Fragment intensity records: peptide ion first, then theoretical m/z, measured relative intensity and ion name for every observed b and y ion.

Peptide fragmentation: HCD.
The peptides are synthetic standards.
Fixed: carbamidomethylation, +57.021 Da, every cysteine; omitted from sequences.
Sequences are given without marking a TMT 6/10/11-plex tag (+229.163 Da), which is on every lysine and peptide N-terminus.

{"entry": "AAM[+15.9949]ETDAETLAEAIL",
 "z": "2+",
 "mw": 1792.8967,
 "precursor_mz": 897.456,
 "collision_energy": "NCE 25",
 "msms": [[245.186,182,"y2"],[372.244,91,"b2"],[749.370,182,"b5"],[935.434,454,"b7"],[1064.477,999,"b8"],[1165.524,999,"b9"],[1278.609,817,"b10"],[1349.646,273,"b11"],[1478.688,182,"b12"],[1549.725,182,"b13"]]}

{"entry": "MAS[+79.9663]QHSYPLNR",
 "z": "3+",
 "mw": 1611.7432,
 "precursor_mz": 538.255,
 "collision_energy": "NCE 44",
 "msms": [[175.119,929,"y1"],[250.153,70,"y4++"],[289.162,90,"y2"],[361.211,280,"b1"],[402.246,120,"y3"],[432.248,240,"b2"],[499.299,999,"y4"],[662.362,360,"y5"],[749.394,609,"y6"],[886.453,40,"y7"]]}

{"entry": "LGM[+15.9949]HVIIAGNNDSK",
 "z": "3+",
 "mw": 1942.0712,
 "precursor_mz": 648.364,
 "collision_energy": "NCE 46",
 "msms": [[342.689,929,"b4++"],[343.254,130,"b1"],[376.276,250,"y1"],[392.223,170,"b5++"],[400.276,599,"b2"],[448.765,20,"b6++"],[463.308,569,"y2"],[547.311,999,"b3"],[578.335,130,"y3"],[683.379,30,"b11++"],[684.370,529,"b4"],[783.438,40,"b5"],[806.421,40,"y5"],[863.442,90,"y6"],[934.479,70,"y7"],[1047.563,20,"y8"]]}

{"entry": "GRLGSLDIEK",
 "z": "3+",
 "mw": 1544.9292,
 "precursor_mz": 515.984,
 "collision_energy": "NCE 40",
 "msms": [[222.150,120,"b2++"],[287.192,20,"b1"],[307.203,30,"b4++"],[350.719,80,"b5++"],[376.276,360,"y1"],[407.261,40,"b6++"],[443.293,20,"b2"],[464.774,999,"b7++"],[505.318,460,"y2"],[521.316,40,"b8++"],[585.838,100,"b9++"],[613.398,10,"b4"],[618.402,360,"y3"],[700.430,20,"b5"],[733.429,180,"y4"],[813.514,20,"b6"],[846.513,30,"y5"],[928.541,210,"b7"],[933.545,20,"y6"],[990.567,30,"y7"],[1041.625,20,"b8"],[1103.651,20,"y8"],[1170.668,30,"b9"]]}

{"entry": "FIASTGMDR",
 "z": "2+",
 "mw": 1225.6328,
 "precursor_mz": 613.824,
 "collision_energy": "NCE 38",
 "msms": [[175.119,999,"y1"],[290.146,70,"y2"],[377.239,589,"b1"],[478.208,70,"y4"],[490.323,360,"b2"],[561.360,350,"b3"],[648.392,170,"b4"],[666.288,140,"y6"],[737.325,310,"y7"],[749.440,100,"b5"],[806.461,330,"b6"],[850.409,340,"y8"],[937.501,90,"b7"],[1052.528,300,"b8"]]}

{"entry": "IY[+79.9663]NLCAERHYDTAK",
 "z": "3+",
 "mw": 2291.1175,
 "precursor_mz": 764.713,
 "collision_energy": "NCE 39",
 "msms": [[343.254,300,"b1"],[376.276,420,"y1"],[447.313,230,"y2"],[482.258,140,"y6++"],[548.361,999,"y3"],[560.309,250,"y7++"],[586.284,120,"b2"],[660.349,110,"y9++"],[663.387,350,"y4"],[665.315,220,"b8++"],[700.327,240,"b3"],[740.364,100,"y10++"],[796.906,70,"y11++"],[813.411,210,"b4"],[826.451,390,"y5"],[853.928,50,"y12++"],[872.889,290,"b11++"],[963.510,230,"y6"],[973.442,120,"b5"],[975.443,70,"y13++"],[1044.479,80,"b6"],[1173.521,70,"b7"]]}

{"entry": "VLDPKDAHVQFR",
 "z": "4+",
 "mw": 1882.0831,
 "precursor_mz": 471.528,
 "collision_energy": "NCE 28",
 "msms": [[175.119,30,"y1"],[275.161,10,"y4++"],[322.187,30,"y2"],[329.239,30,"b1"],[343.690,200,"y5++"],[379.209,639,"y6++"],[436.722,10,"y7++"],[442.323,30,"b2"],[442.921,999,"y9+++"],[445.599,140,"b8+++"],[450.246,180,"y3"],[478.622,30,"b9+++"],[506.334,30,"b5++"],[518.958,10,"y11+++"],[521.308,20,"b10+++"],[549.314,250,"y4"],[557.350,420,"b3"],[563.847,699,"b6++"],[599.366,210,"b7++"],[663.878,10,"y9++"],[667.895,30,"b8++"],[686.373,40,"y5"]]}

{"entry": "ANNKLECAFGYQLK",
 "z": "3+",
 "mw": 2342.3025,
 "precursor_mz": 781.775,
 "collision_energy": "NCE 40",
 "msms": [[301.207,290,"b1"],[376.276,999,"y1"],[415.250,80,"b2"],[443.779,200,"b4++"],[489.360,320,"y2"],[500.321,140,"b5++"],[564.843,350,"b6++"],[617.418,200,"y3"],[644.858,380,"b7++"],[680.376,300,"b8++"],[753.911,240,"b9++"],[780.482,130,"y4"],[837.503,290,"y5"],[863.953,100,"b11++"],[886.551,60,"b4"],[927.982,120,"b12++"],[984.572,190,"y6"],[1055.609,90,"y7"],[1128.678,110,"b6"],[1215.639,110,"y8"],[1288.708,40,"b7"],[1344.682,100,"y9"],[1359.745,30,"b8"]]}